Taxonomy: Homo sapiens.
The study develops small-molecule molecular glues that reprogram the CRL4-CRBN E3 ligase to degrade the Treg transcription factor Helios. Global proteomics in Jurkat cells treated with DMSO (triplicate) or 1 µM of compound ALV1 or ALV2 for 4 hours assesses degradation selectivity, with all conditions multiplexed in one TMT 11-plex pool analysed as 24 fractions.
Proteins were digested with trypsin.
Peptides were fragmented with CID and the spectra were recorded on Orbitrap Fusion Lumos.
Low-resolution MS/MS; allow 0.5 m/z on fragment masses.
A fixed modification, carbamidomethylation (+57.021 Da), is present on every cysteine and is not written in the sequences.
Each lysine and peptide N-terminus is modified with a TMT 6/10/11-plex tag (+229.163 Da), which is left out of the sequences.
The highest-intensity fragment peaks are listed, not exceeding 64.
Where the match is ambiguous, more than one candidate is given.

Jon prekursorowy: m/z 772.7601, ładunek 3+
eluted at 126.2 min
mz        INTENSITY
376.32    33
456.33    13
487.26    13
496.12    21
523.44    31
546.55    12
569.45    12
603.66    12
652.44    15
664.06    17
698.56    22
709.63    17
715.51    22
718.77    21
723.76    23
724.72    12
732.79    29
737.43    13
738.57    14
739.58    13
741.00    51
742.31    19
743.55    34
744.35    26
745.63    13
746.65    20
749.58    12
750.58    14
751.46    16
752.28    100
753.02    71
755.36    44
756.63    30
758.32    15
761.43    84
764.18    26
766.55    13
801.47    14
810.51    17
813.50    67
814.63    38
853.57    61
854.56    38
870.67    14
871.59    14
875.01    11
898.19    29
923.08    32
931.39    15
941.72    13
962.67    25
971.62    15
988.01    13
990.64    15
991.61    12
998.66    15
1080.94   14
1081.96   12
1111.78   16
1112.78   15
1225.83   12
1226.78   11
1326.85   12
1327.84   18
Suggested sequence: LLLEN(deam)GAGINTHSNEFK (confident)
Mods: deamidation on N5; Error: +2.5 ppm; Share of listed intensity explained: 42%; Source protein: Ankyrin repeat domain-containing protein 17 (ANKRD17, O75179); Precursor neutral mass: 2315.258 Da; Residues whose order the peaks leave open: L1-L2
Peak annotations: 376.32 = y1+; 456.33 = b2+; 523.44 = y2+; 546.55 = y7++; 569.45 = b3+; 603.66 = y8++; 652.44 = y3+; 664.06 = b11++; 698.56 = b4+; 732.79 = b12++; 752.28 = y12++; 766.55 = y4+; 813.50 = b5+; 814.63 = b5+ M+1; 853.57 = y5+; 854.56 = y5+ M+1; 870.67 = b6+; 931.39 = y15++; 941.72 = b7+; 990.64 = y6+; 991.61 = y6+ M+1; 998.66 = b8+; 1111.78 = b9+; 1225.83 = b10+; 1226.78 = b10+ M+1; 1326.85 = b11+